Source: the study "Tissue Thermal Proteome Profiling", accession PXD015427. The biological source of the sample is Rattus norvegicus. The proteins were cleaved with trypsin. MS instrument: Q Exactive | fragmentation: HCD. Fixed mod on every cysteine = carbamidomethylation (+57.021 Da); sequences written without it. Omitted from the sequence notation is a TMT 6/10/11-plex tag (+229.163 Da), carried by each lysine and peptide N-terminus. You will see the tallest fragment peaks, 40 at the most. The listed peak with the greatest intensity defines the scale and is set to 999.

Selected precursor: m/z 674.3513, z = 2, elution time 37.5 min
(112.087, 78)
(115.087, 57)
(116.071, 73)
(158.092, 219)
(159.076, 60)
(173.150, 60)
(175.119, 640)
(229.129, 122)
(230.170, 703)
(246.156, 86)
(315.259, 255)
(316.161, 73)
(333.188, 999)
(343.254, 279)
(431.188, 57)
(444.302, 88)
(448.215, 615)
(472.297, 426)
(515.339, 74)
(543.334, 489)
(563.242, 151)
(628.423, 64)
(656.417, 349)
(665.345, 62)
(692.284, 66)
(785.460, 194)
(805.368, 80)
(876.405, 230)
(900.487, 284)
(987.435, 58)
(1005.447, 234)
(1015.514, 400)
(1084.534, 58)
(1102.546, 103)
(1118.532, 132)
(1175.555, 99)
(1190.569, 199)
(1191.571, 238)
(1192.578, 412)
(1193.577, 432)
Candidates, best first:
* LEAIEDDSAR (confident)
PTMs: only the fixed ones
Elemental formula: C53[13C]4H95N14[15N]O22
Bonds covered: 9 of 9
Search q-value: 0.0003
Protein match: Ubiquitin carboxyl-terminal hydrolase (Usp14, Q5U2N2)
Protein's organism: Rattus norvegicus
Precursor neutral mass: 1346.688 Da
Identified fragments: y3 333.188, tag ion 230.170, y1 175.119, y4 448.215, b3 543.334, b2 472.297, b7 1015.514, b4 656.417, b6 900.487, b1 343.254, a1 315.259, y9 1005.447, y8 876.405, y1-NH3 158.092, b5 785.460, y5 563.242, y2-NH3 229.129, b8 1102.546, a2 444.302, y2 246.156, y7 805.368, immonium R-NH3 112.087, a3 515.339, y3-NH3 316.161, y6 692.284, a4 628.423, parent-H2O(2+) 665.345, internal SA 159.076, b8-H2O 1084.534, y9-H2O 987.435, y4-NH3 431.188